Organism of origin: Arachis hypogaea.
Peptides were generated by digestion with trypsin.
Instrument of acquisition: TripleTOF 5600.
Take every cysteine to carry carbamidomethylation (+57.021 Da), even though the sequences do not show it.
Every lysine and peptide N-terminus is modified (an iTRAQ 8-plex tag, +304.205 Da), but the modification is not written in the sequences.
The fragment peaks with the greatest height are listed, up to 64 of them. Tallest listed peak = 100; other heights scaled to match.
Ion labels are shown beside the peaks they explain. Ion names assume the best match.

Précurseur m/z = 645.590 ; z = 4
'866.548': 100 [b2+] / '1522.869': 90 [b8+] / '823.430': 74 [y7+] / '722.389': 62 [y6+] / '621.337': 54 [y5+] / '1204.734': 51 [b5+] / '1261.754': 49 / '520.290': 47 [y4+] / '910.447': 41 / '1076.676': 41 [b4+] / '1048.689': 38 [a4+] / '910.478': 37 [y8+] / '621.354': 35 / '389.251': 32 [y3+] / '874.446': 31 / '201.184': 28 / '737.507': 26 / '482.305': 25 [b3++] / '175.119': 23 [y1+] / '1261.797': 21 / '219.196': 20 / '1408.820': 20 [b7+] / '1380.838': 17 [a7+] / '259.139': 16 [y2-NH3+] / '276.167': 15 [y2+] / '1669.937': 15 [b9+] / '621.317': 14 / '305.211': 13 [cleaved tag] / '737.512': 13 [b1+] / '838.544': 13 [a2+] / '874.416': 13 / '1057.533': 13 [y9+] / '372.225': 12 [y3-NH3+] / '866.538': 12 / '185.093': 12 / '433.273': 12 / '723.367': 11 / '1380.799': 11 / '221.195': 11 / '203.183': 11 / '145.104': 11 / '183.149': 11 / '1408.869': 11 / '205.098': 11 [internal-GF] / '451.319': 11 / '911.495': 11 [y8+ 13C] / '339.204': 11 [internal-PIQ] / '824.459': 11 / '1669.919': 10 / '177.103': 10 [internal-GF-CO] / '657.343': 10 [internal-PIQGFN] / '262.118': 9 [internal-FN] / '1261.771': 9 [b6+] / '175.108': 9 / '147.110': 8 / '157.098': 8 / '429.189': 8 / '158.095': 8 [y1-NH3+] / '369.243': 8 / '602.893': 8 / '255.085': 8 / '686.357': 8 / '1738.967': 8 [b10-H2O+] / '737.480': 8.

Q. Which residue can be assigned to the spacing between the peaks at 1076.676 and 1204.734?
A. Gap: 128.058 | Match: glutamine (Q) | Residue mass: 128.059

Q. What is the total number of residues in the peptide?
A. 17 residues.

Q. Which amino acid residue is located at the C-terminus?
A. Arginine (R)

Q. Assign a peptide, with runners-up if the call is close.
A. KEPIQGFNFSTTTMLTR, probability 0.99

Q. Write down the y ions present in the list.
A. y1, y2, y3, y4, y5, y6, y7, y8 and y9.

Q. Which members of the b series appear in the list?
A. b1, b2, b3, b4, b5, b6, b7, b8 and b9.

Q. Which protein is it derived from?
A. Glucose-6-phosphate isomerase (Ahy_B10g105390, A0A444X813), residues 533 to 549 (shared; other genes: 1).

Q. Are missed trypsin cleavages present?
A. Yes, 1: after K1.